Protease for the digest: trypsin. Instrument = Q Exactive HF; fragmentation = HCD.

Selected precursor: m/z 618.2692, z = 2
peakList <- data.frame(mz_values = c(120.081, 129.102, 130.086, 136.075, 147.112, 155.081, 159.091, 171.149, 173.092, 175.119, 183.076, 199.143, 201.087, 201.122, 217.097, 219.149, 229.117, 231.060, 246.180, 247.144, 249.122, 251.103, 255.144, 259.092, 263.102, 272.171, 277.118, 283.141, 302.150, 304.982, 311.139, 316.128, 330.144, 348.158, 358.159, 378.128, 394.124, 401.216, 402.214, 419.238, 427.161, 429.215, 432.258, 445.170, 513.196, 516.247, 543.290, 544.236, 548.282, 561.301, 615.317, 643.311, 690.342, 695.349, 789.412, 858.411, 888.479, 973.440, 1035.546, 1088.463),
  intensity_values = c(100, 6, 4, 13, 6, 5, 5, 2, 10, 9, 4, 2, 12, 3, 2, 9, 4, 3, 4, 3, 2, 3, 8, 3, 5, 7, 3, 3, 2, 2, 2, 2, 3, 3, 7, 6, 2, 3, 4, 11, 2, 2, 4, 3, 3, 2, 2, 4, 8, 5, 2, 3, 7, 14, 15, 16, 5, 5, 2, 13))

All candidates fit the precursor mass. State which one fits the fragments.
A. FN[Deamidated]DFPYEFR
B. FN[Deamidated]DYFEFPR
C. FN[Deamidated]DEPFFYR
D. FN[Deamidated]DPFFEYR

B, namely FN[Deamidated]DYFEFPR.

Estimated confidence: 0.99
Peak identities: 120.081 -> immonium F | 136.075 -> immonium Y | 175.119 -> y1+ | 231.060 -> internal N[Deamidated]D | 249.122 -> internal FE-CO | 255.144 -> y2-NH3+ | 263.102 -> b2+ | 272.171 -> y2+ | 277.118 -> internal FE | 283.141 -> internal YF-CO | 311.139 -> internal YF | 378.128 -> b3+ | 394.124 -> internal N[Deamidated]DY | 402.214 -> y3-NH3+ | 419.238 -> y3+ | 548.282 -> y4+ | 695.349 -> y5+ | 858.411 -> y6+ | 973.440 -> y7+ | 1088.463 -> y8+